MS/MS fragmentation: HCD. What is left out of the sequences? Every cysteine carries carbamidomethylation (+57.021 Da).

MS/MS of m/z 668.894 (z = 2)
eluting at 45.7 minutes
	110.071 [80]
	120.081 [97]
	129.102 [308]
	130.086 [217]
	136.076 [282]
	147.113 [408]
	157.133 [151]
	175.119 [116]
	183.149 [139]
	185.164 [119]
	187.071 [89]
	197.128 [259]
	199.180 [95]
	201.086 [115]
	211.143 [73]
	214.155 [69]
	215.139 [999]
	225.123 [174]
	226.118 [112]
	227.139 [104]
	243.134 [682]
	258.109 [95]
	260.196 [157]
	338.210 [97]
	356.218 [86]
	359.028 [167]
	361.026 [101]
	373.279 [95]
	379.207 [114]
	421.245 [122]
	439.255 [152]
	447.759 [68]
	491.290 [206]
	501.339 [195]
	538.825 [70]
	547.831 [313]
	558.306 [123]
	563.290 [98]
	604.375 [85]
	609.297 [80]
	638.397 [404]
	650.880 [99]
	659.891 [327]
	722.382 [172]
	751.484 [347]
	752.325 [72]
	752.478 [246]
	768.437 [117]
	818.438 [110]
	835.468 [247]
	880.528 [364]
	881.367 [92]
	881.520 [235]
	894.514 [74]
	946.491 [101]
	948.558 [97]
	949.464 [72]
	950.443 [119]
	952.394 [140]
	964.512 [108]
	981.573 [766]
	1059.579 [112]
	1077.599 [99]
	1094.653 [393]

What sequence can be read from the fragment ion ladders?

The neutral mass of the precursor (m/z 668.894, 2+) is 1335.773 Da.

y-ion series, C-terminus onward, starting at 19.018 (water plus a proton):
y1 147.113: +128.095 = K
y2 260.196: +113.083 = L/I
y3 373.279: +113.083 = L/I
y4 501.339: +128.060 = Q
y5 638.397: +137.058 = H
y6 751.484: +113.087 = L/I
y7 880.528: +129.044 = E
y8 981.573: +101.045 = T
y9 1094.653: +113.080 = L/I
Last y ion to MH+: 242.13 = a gap that fits E + L/I, or K + N (order open)

b ladder, starting at 1.007 for a proton, read from the N-terminus:
b2 243.134: +242.127 = a gap that fits E + L/I, or K + N (order open)
b3 356.218: +113.084 = L/I
b(n) 964.512: +608.294 = a gap of unknown composition
b(n) 1077.599: +113.087 = L/I
MH+ - H2O - last b ion: 241.17 = a gap that fits K + L/I (order open)

Putting the steps together: [242.127]LTELHQLLK. This is not a full sequence. Leu and Ile weigh the same, so both are written L.

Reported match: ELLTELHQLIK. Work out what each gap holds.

242.127: EL, 242.127 by calculation
The peptide's calculated mass is 1335.776 Da.

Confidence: confident
Peak annotations:
110.071 → H immonium
129.102 → y1-H2O
130.086 → y1-NH3
147.113 → y1
215.139 → a2
225.123 → b2-H2O
243.134 → b2
260.196 → y2
338.210 → b3-H2O
356.218 → b3
373.279 → y3
379.207 → int LHQ
439.255 → b4-H2O
491.290 → y8^2
501.339 → y4
538.825 → y9-H2O^2
547.831 → y9^2
604.375 → y10^2
638.397 → y5
659.891 → precursor-H2O^2
751.484 → y6
818.438 → b7-H2O
880.528 → y7
946.491 → b8-H2O
964.512 → b8
981.573 → y8
1059.579 → b9-H2O
1077.599 → b9
1094.653 → y9